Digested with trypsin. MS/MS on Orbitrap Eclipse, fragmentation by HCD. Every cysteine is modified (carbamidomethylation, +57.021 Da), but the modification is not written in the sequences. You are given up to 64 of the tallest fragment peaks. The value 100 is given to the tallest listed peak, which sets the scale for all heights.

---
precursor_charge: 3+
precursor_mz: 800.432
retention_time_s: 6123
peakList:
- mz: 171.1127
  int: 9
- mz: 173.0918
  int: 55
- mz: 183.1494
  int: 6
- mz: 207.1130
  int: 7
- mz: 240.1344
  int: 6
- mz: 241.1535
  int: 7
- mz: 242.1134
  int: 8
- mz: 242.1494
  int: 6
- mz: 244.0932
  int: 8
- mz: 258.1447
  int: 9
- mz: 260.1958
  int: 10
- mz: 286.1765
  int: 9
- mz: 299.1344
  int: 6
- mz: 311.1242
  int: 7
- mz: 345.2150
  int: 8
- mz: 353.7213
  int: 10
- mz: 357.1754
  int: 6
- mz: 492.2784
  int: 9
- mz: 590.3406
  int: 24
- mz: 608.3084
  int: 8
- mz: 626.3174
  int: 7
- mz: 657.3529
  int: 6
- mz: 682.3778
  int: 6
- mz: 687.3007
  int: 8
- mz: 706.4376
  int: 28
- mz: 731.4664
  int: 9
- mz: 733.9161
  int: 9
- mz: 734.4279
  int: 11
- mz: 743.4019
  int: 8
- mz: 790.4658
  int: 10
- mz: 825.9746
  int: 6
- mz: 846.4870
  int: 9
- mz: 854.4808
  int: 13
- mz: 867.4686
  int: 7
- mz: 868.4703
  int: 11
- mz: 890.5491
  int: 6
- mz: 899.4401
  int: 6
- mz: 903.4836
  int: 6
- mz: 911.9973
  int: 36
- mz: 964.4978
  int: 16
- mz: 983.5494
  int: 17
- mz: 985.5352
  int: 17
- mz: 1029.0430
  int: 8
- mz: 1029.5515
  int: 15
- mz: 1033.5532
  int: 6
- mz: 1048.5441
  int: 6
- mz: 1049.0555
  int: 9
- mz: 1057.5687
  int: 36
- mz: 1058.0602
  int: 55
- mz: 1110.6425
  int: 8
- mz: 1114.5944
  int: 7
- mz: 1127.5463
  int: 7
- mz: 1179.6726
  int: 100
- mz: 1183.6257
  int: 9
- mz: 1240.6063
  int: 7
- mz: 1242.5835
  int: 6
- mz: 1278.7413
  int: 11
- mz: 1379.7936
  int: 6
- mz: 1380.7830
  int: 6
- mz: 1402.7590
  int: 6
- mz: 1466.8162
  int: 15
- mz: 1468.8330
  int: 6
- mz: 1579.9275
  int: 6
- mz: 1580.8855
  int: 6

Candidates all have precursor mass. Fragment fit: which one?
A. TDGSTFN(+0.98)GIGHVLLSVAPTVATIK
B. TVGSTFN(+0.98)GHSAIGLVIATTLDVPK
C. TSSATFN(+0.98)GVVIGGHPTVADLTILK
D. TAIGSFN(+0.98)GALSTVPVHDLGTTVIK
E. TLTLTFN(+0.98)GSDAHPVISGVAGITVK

Choice D, TAIGSFN(+0.98)GALSTVPVHDLGTTVIK. b and y ions matched: 1 for A, 4 for B, 1 for C, 21 for D and 0 for E.

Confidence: 99%
Fragment ions: y11 = 1179.6726; b2 = 173.0918; y21^2 = 1057.5687; y18^2 = 911.9973; y11^2 = 590.3406; y9 = 983.5494; y19^2 = 985.5352; y14 = 1466.8162; y20^2 iso1 = 1029.5515; y17^2 = 854.4808; y12 = 1278.7413; y2 = 260.1958; y15^2 = 790.4658; y21-NH3^2 = 1049.0555; b3 = 286.1765; y7 = 731.4664; y9^2 = 492.2784; int(IGS) = 258.1447; int(IG) = 171.1127; y8 = 846.4870; y14^2 = 733.9161; int(N(+0.98)GA) = 244.0932; y20^2 = 1029.0430; y21-H2O^2 = 1048.5441; int(AIG) = 242.1494; y15 = 1579.9275; y18-NH3^2 = 903.4836; y16^2 = 825.9746; y13 = 1379.7936; int(IGS-H2O) = 240.1344; int(N(+0.98)GAL) = 357.1754